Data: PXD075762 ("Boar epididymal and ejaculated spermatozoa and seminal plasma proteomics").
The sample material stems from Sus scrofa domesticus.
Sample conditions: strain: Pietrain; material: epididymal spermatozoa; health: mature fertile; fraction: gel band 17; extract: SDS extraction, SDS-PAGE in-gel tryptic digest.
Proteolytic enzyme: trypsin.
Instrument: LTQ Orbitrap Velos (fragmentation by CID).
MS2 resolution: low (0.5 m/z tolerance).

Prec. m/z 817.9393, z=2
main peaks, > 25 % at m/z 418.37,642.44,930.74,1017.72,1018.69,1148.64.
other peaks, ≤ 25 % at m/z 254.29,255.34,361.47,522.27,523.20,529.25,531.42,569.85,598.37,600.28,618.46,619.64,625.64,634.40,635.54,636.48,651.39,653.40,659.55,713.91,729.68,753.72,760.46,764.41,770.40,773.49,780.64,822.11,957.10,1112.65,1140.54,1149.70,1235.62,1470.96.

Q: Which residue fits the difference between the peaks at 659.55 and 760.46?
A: Difference 100.91, in line with threonine (T) (residue mass 101.05).

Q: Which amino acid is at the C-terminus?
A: The residue is lysine (K).

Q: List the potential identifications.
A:
1) LASQSMSIGTQIGTLK	99%

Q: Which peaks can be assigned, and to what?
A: b3-H2O (254.29), y3 (361.47), y4 (418.37), y5 (531.42), b6-H2O (600.28), b6 (618.46), y6-NH3 (642.44), y6 (659.55), y7 (760.46), y9 (930.74), y10 (1017.72), y10 iso1 (1018.69), y11 (1148.64), y11 iso1 (1149.70), y12 (1235.62), b15-H2O (1470.96)